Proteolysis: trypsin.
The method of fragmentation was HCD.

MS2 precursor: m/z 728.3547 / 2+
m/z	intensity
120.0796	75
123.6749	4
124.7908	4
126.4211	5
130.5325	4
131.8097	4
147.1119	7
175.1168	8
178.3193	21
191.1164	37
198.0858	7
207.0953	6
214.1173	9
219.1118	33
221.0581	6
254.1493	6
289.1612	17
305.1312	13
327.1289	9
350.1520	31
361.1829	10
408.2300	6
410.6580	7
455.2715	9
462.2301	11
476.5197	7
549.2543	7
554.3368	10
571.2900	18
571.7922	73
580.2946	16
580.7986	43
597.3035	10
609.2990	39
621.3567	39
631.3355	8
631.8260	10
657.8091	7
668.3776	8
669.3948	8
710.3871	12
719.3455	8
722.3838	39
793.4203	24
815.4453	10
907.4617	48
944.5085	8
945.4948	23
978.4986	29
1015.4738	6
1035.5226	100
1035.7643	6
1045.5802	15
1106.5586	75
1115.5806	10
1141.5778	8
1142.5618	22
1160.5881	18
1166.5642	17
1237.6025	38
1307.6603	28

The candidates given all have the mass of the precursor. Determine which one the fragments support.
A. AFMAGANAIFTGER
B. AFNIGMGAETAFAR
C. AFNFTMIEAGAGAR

Chosen: A (AFMAGANAIFTGER). b and y ion matches: 14 for A, 3 for B and 3 for C.

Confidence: 0.99
Matched peaks:
175.1168 → y_1
361.1829 → y_3
462.2301 → y_4
609.2990 → y_5
722.3838 → y_6
793.4203 → y_7
907.4617 → y_8
978.4986 → y_9
1035.5226 → y_10
1106.5586 → y_11
1237.6025 → y_12
219.1118 → b_2
350.1520 → b_3
549.2543 → b_6
191.1164 → a_2
719.3455 → precursor-H2O++
120.0796 → immonium F